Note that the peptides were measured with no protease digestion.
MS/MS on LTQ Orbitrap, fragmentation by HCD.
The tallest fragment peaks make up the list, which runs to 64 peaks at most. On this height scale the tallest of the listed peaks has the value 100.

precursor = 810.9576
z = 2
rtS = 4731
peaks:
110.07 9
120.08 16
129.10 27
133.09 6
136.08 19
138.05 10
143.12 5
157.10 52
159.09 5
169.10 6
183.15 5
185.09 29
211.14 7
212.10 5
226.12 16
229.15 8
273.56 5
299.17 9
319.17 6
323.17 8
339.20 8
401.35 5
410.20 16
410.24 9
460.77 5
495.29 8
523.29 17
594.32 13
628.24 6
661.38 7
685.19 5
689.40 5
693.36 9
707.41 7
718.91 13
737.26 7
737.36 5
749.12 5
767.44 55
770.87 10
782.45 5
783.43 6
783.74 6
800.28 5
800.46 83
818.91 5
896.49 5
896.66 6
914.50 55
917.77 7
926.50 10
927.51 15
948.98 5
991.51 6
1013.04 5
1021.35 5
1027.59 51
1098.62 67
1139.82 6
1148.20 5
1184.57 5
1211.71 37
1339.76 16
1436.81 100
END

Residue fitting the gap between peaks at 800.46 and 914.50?
Spacing 114.04 -> asparagine (N), residue mass 114.04.

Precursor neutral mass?
Using (m/z − 1.00728) × 2, the mass is 1619.901 Da.

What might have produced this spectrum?
SPPQLALNPSALLSRG - confident, 99%

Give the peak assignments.
157.10 (a2), 185.09 (b2), 212.10 (internal NP), 226.12 (internal PQ), 299.17 (internal ALN), 319.17 (y3), 323.17 (internal PPQ), 339.20 (internal PQL), 410.20 (b4), 410.24 (internal PQLA), 495.29 (a5), 523.29 (b5), 594.32 (b6), 661.38 (y13-H2O^2+), 689.40 (b7-H2O), 707.41 (b7), 718.91 (y14^2+), 767.44 (y15^2+), 782.45 (y8-H2O), 783.43 (y8-NH3), 800.46 (y8), 896.49 (y9-H2O), 914.50 (y9), 1027.59 (y10), 1098.62 (y11), 1211.71 (y12), 1339.76 (y13), 1436.81 (y14)

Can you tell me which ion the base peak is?
Assignment for m/z 1436.81: y14, i.e. the last 14 residues (PQLALNPSALLSRG), charge 1+.

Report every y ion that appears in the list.
y3, y8, y9, y10, y11, y12, y13, y14 and y15.

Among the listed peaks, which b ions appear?
b2, b4, b5, b6 and b7.